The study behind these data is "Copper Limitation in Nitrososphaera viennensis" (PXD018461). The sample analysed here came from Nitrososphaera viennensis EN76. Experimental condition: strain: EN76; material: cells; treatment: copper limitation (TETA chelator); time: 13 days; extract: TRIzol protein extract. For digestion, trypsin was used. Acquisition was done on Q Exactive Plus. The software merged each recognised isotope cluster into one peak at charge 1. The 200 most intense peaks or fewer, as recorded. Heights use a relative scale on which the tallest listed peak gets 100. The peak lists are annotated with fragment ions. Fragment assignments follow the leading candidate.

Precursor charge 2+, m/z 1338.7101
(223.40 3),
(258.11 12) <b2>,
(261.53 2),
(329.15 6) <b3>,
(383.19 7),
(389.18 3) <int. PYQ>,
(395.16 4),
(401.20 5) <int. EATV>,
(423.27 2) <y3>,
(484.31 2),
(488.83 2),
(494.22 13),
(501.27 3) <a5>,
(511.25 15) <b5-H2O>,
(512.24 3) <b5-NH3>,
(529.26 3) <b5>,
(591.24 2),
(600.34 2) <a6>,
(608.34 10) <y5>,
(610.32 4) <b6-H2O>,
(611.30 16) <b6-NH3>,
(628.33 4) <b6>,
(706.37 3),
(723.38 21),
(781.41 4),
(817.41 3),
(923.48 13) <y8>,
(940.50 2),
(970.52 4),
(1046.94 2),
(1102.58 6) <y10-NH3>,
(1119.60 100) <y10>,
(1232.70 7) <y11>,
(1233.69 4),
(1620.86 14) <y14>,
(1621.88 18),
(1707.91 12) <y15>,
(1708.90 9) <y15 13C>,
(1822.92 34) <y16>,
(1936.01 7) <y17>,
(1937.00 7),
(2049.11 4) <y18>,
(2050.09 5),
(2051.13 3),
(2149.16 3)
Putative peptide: QEATVVLLDSPYQIPVTVDANYLK
Posterior probability: 99%
Not ruled out: none
Formula: C122H194N28O39
Monoisotopic mass: 2675.4058 Da
Mass error: -0.1 ppm
Share of listed intensity explained: 72%
Bond coverage: 13 of 23
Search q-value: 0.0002
Source protein: Transcription elongation factor Spt5 (nusG, A0A060HBV1)
Species: Nitrososphaera viennensis
Measured neutral mass: 2675.406 Da
Order not fixed by the main ion series: Q1-E2, T4-V5, P11-Q13, P15-V16, T17-D19, A20-N21, Y22-K24